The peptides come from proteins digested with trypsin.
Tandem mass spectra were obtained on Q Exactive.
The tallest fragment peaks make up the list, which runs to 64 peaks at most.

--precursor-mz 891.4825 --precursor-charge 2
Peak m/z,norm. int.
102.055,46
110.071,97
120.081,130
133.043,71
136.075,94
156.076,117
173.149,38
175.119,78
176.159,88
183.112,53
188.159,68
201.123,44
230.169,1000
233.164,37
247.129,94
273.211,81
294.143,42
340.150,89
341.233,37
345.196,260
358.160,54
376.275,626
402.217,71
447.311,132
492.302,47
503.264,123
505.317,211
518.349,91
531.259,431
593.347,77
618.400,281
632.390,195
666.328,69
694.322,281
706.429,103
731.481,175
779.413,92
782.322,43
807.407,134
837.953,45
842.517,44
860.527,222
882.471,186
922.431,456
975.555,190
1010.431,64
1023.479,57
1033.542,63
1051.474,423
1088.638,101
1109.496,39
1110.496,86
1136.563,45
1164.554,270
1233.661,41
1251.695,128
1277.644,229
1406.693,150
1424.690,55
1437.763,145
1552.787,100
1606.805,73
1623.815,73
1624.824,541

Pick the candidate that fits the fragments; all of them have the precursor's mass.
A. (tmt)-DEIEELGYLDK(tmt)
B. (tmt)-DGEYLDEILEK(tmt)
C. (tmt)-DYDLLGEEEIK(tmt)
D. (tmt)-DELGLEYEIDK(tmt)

Option B: (tmt)-DGEYLDEILEK(tmt). Match counts for b and y ions: 4 for A, 19 for B, 6 for C and 4 for D.

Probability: 0.99
What each peak is:
230.169,tag ion
376.275,y1
922.431,b6
531.259,b3
1051.474,b7
618.400,y3
694.322,b4
1164.554,b8
345.196,b1
1277.644,b9
860.527,y5
505.317,y2
975.555,y6
882.471,prec-H2O^2+
731.481,y4
1406.693,b10
1437.763,y10
807.407,b5
1251.695,y8
503.264,a3
1088.638,y7
136.075,imm. Y
779.413,a5
340.150,int(LDE-H2O)
402.217,b2
666.328,a4
1023.479,a7
358.160,int(LDE)
102.055,imm. E
1136.563,a8
842.517,y5-H2O